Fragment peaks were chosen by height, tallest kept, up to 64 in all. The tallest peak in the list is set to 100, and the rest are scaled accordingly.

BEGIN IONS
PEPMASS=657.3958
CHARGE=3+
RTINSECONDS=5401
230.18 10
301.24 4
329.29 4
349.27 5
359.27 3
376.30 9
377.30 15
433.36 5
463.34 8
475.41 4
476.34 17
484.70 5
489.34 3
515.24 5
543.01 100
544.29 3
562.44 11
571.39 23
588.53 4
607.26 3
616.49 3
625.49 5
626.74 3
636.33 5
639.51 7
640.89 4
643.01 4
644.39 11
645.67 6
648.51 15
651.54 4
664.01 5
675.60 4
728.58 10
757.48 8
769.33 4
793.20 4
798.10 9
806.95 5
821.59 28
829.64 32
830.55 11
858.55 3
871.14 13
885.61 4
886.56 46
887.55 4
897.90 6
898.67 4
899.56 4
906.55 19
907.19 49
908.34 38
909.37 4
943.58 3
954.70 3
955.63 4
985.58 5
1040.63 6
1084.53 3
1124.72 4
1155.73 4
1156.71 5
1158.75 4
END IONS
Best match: [TMT6plex]-VGQ[Deamidated]EIEVRPGIVSK[TMT6plex]
Probability correct: 0.98
Runners-up: -
PTMs: a TMT 6/10/11-plex tag on the N-terminus, deamidation on Q3 and a TMT 6/10/11-plex tag on K14 | Molecular formula: C82[13C]8H154N20[15N]2O26 | Precursor mass error: +2.1 ppm | Matched intensity: 54% | Cleavages seen: 12 of 13 | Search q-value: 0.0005 | Source protein: Eukaryotic translation initiation factor 2 subunit 3 (EIF2S3, P41091) | Protein positions: 290-303 | Protein's organism: Homo sapiens | Measured neutral mass: 1969.166 Da
Fragment ions:
301.24: a1
329.29: b1
359.27: y1-NH3
376.30: y1
463.34: y2
543.01: y8++
562.44: y3
571.39: b8++
644.39: b4
648.51: b10++
664.01: y10++
675.60: y4
728.58: y11++
757.48: b5
793.20: y12++
798.10: b13++
821.59: y13++
829.64: y6
830.55: y6 iso1
858.55: a6
886.56: b6
887.55: b6 iso1
985.58: b7

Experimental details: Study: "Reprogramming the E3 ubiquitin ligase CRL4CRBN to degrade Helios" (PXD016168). The sample was prepared from Homo sapiens. Sample details: run type: fraction series; strain: Jurkat; material: cells; health: T-cell acute lymphoblastic leukemia cell line; time: 4 hours; tmt channels: vehicle (DMSO) x3, ALV1 1 µM, ALV2 1 µM; fraction: 17. The proteins had been digested by trypsin. Acquired on Orbitrap Fusion Lumos with CID. Low-resolution MS/MS; allow 0.5 m/z on fragment masses.